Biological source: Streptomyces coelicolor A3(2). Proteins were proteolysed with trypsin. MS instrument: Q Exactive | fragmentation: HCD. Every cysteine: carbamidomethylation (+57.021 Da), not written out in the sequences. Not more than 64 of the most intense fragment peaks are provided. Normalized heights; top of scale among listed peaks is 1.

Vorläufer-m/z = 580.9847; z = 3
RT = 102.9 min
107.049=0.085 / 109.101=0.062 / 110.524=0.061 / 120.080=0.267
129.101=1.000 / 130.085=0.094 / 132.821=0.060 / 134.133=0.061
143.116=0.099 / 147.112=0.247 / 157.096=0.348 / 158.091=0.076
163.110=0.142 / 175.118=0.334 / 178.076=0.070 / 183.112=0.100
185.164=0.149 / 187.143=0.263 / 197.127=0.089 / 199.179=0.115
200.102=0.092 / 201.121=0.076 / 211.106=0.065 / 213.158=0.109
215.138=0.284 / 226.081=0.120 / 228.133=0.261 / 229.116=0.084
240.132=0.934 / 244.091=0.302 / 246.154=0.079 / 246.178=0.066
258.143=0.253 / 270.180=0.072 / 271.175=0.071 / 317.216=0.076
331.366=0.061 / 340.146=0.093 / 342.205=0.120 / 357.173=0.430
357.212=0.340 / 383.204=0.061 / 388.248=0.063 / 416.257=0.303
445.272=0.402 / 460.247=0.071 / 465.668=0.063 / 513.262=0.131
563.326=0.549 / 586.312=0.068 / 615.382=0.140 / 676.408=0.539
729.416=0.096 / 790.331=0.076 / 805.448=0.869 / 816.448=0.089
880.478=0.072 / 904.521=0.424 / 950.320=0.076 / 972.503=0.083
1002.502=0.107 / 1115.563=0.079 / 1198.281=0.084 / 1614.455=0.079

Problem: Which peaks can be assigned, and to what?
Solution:
m/z 129.101: a1
m/z 130.085: y1-17
m/z 147.112: y1
m/z 157.096: b1
m/z 200.102: internal GAA
m/z 228.133: internal GLG
m/z 246.178: y2
m/z 270.180: b2
m/z 271.175: y6-17(2+)
m/z 317.216: y3
m/z 357.173: internal LNE
m/z 388.248: y4
m/z 445.272: y5
m/z 513.262: b4
m/z 615.382: y7
m/z 729.416: y8
m/z 816.448: y9
m/z 1002.502: y11

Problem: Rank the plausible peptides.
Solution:
- (+43.01)-LLNELLDASNGLGAAVK (0.90)

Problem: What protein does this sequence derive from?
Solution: Small ribosomal subunit protein uS7 (rspG, Q9L0K4), residues 120 to 136.

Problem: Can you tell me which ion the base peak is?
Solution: The ion a1 gives the peak at m/z 129.101; it corresponds to the first residue (L), charge 1+, minus CO.